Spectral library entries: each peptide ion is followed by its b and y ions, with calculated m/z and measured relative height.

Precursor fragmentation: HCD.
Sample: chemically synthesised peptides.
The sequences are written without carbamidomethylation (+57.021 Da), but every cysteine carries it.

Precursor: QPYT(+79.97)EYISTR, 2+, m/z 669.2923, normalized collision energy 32
175.119 22 y1
226.119 3 b2
276.167 14 y2
363.199 48 y3
389.182 7 b3
475.205 21 y7++
476.283 49 y4
556.737 5 y8++
605.263 10 y9++
639.346 3 y5
768.389 2 y6
949.403 100 y7
1062.418 1 b8
1112.466 81 y8
1163.466 2 b9
1209.519 3 y9

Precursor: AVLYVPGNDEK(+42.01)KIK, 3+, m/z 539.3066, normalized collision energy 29
147.113 2 y1
171.113 14 b2
260.197 1 y2
284.197 4 b3
447.260 1 b4
487.269 2 y8++
535.796 100 y9++
558.397 1 y4
585.330 26 y10++
666.862 7 y11++
687.440 1 y5
723.404 11 y12++
973.531 3 y8
1070.584 28 y9
1169.652 1 y10

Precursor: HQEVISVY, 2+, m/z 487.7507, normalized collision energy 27
182.081 100 y1
247.622 2 b4++
266.125 12 b2
281.150 15 y2
304.164 2 b5++
347.680 9 b6++
368.182 2 y3
395.167 10 b3
494.236 37 b4
607.320 30 b5
694.352 43 b6
793.420 20 b7

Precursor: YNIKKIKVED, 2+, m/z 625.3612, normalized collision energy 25
134.045 9 y1
278.114 54 b2
362.156 15 y3
391.198 13 b3
486.808 17 y8++
490.251 18 y4
494.321 22 b8++
543.830 17 y9++
558.842 100 b9++
603.335 13 y5
731.430 21 y6
760.472 11 b6
859.525 30 y7
888.567 9 b7
972.609 24 y8
987.635 26 b8

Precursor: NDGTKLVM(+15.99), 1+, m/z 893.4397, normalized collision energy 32
166.053 11 y1
230.077 13 b2
287.099 13 b3
388.146 56 b4
506.301 22 y4
516.241 30 b5
629.325 100 b6
664.370 19 y6
728.394 62 b7

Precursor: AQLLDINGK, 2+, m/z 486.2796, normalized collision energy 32
147.113 5 y1
200.103 100 b2
204.134 10 y2
313.187 17 b3
318.177 32 y3
330.190 2 y6++
431.261 23 y4
546.288 33 y5
659.372 53 y6
772.456 81 y7

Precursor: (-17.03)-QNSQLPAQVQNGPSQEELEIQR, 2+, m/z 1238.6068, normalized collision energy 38
175.119 48 y1
226.082 43 b2
303.178 48 y2
313.114 69 b3
416.262 62 y3
441.173 86 b4
545.304 37 y4
554.257 36 b5
651.310 4 b6
658.388 39 y5
787.431 32 y6
916.473 23 y7
1044.532 13 y8
1131.564 11 y9
1228.617 54 y10
1285.638 100 y11
1399.681 53 y12
1527.740 54 y13
1626.808 39 y14
1754.867 7 y15
1922.957 37 y17

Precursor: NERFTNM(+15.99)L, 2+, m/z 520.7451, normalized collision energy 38
132.102 12 y1
244.093 8 b2
279.137 14 y2
400.194 23 b3
455.198 2 b7++
547.262 7 b4
648.310 28 b5
762.353 100 b6
797.397 3 y6
909.388 6 b7

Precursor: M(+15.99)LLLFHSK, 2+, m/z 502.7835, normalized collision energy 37
147.113 33 y1
234.145 59 y2
261.127 60 b2
371.204 100 y3
372.724 2 y6++
374.211 60 b3
487.295 4 b4
518.272 58 y4
631.356 65 y5
634.363 6 b5
744.440 62 y6
857.524 9 y7

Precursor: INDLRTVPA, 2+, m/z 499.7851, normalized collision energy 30
187.108 100 y2
228.134 7 b2
286.176 3 y3
343.161 3 b3
357.201 3 b6++
543.325 3 y5
612.346 3 b5
656.409 10 y6
713.394 11 b6
771.436 29 y7
812.462 66 b7
885.479 24 y8

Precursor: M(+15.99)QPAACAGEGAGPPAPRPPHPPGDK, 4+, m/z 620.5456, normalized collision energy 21
147.113 2 y1
276.101 7 b2
444.191 4 b4
454.914 53 y13+++
473.921 17 y14+++
497.600 4 y15+++
513.267 3 y5
515.228 9 b5
516.607 18 y16+++
549.296 4 y10++
559.622 4 y17+++
578.629 16 y18+++
633.341 21 y12++
655.651 3 y20+++
656.305 2 b20+++
675.259 20 b6
681.867 94 y13++
710.378 96 y14++
735.360 21 y23+++
745.897 24 y15++
746.296 15 b7
774.408 100 y16++
803.317 12 b8
838.929 16 y17++
867.440 20 y18++
902.958 5 y19++
932.360 8 b9
989.382 8 b10
1060.419 5 b11
1117.440 10 b12

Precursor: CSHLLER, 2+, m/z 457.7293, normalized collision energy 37
175.119 59 y1
248.070 2 b2
304.162 13 y2
334.198 41 y5++
377.714 8 y6++
385.129 14 b3
417.246 61 y3
498.213 4 b4
530.330 100 y4
611.297 2 b5
667.389 32 y5
754.421 15 y6

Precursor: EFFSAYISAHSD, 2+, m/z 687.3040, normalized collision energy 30
221.077 6 y2
277.118 86 b2
358.136 74 y3
424.187 10 b3
429.173 24 y4
516.205 89 y5
629.289 70 y6
792.352 100 y7
863.389 55 y8
950.421 80 y9
1097.490 53 y10

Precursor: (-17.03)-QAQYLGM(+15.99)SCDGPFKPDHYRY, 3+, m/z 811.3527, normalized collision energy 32
183.076 7 b2
311.135 100 b3
338.182 3 y2
425.696 2 y6++
474.198 20 b4
489.743 1 y7++
501.246 3 y3
587.282 3 b5
611.804 1 y9++
638.305 25 y4
640.315 19 y10++
644.304 3 b6
697.828 3 y11++
753.331 2 y5
777.843 5 y12++
821.359 14 y13++
850.384 40 y6
878.371 2 b8
894.877 4 y14++
923.388 34 y15++
978.479 5 y7
979.930 11 y16++
1061.462 3 y17++
1125.548 2 y8
1222.600 4 y9
1279.622 10 y10
1394.649 1 y11